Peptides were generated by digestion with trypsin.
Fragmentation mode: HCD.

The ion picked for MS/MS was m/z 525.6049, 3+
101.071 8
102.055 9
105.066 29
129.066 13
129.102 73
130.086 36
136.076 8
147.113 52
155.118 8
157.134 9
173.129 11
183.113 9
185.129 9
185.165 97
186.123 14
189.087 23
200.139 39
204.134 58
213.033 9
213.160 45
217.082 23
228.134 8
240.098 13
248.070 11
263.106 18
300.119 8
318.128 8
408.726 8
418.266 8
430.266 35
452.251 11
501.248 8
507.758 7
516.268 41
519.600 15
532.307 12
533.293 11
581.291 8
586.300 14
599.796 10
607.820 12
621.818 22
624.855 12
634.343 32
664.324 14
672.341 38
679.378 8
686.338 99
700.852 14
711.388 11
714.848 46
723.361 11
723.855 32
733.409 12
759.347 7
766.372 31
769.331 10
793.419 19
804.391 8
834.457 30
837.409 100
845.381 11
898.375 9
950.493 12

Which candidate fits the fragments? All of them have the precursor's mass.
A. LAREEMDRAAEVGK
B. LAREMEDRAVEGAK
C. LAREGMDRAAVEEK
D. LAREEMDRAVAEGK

D.

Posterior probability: 99%
Marked peaks:
- 686.338: b12(2+)
- 129.102: y1-18
- 204.134: y2
- 147.113: y1
- 714.848: b13(2+)
- 130.086: y1-17
- 621.818: b11(2+)
- 519.600: precursor-18(3+)
- 586.300: b10(2+)
- 186.123: y2-18
- 845.381: b7
- 102.055: imm. E
- 185.129: b2
- 157.134: a2
- 501.248: b8(2+)